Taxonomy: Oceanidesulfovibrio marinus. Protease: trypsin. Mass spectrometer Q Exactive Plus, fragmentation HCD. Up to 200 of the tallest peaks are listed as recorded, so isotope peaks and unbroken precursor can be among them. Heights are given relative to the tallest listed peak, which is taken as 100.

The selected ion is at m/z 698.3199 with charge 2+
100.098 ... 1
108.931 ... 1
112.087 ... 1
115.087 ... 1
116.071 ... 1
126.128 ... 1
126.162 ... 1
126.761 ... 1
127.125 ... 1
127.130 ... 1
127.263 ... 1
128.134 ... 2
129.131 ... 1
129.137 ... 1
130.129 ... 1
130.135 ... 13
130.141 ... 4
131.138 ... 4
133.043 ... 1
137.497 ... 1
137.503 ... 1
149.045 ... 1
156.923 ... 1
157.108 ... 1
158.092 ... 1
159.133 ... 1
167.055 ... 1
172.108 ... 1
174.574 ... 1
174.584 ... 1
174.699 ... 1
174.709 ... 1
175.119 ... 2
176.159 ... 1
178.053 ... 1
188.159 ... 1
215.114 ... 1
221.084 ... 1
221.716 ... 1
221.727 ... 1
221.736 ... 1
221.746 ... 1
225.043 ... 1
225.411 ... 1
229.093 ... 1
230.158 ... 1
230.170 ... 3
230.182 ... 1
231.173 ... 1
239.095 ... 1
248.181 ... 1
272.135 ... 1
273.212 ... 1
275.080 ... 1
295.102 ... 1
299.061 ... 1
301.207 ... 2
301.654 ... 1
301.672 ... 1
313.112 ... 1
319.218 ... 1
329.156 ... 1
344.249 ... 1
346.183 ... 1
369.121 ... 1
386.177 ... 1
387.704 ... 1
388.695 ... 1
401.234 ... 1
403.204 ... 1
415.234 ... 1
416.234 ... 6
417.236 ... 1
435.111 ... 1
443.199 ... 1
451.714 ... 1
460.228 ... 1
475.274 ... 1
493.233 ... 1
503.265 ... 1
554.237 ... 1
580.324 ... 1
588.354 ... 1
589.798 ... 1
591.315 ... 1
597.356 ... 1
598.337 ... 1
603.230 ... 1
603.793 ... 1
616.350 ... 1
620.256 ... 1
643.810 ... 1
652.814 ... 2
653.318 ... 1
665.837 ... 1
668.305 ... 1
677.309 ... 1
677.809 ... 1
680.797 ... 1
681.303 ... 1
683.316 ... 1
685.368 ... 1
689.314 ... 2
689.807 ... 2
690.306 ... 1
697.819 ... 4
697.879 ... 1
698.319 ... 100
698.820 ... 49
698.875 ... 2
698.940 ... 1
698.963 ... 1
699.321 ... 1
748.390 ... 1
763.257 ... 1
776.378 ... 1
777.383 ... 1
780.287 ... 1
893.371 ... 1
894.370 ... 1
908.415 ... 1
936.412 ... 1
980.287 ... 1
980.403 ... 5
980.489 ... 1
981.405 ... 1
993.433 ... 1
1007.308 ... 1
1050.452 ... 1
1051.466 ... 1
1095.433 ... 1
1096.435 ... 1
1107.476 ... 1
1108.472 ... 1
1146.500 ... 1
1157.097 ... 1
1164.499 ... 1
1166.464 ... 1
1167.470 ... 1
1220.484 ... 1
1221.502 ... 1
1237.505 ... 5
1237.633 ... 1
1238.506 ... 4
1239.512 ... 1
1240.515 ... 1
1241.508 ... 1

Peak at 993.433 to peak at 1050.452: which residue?
The peaks are 57.019 apart, matching glycine (G) with residue mass 57.021.

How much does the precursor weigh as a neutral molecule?
The m/z less the proton mass (1.00728), all multiplied by 2, is 1394.625 Da.

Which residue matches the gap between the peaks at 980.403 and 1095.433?
The spacing of 115.030 matches aspartate (D), whose residue mass is 115.027.

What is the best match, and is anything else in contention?
* [+229.1629]-ADSLC[+57.0215]C[+57.0215]GGGGGR | 99%

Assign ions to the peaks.
698.319 (prec++), 698.820 (prec++ 13C), 130.135 (reporter), 416.234 (b2+), 980.403 (y10+), 130.141 (reporter), 131.138 (reporter), 230.170 (whole tag), 689.314 (prec-H2O++), 128.134 (reporter), 175.119 (y1+), 301.207 (b1+), 689.807 (prec-NH3++), 126.128 (reporter), 1095.433 (y11+), 616.350 (b4+), 776.378 (b5+), 503.265 (b3+), 780.287 (y8+), 158.092 (y1-NH3+), 129.131 (reporter), 981.405 (y10+ 13C), 329.156 (y4-NH3+), 272.135 (y3-NH3+), 127.125 (reporter), 273.212 (a1+), 620.256 (y7+), 1050.452 (b8+), 460.228 (y6+), 1096.435 (y11+ 13C), 112.087 (imm. R-NH3), 215.114 (y2-NH3+), 386.177 (y5-NH3+), 443.199 (y6-NH3+), 993.433 (b7+), 417.236 (b2+ 13C), 1107.476 (b9+), 893.371 (y9+), 690.306 (prec-NH3++ 13C), 936.412 (b6+), 588.354 (a4+), 346.183 (y4+), 133.043 (imm. C(cam)), 129.137 (reporter), 403.204 (y5+), 1164.499 (b10+), 908.415 (a6+), 157.108 (y1-H2O+), 748.390 (a5+), 130.129 (reporter), 603.230 (y7-NH3+), 1108.472 (b9+ 13C), 275.080 (internal C[+57.0215]GG), 598.337 (b4-H2O+), 894.370 (y9+ 13C), 231.173 (whole tag 13C), 229.093 (internal GGGG), 127.130 (reporter), 777.383 (b5+ 13C), 475.274 (a3+), 435.111 (internal C[+57.0215]C[+57.0215]GG), 763.257 (y8-NH3+)

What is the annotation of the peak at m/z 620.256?
Ion y7+ is the peak at m/z 620.256: the last 7 residues (CGGGGGR), charge 1+.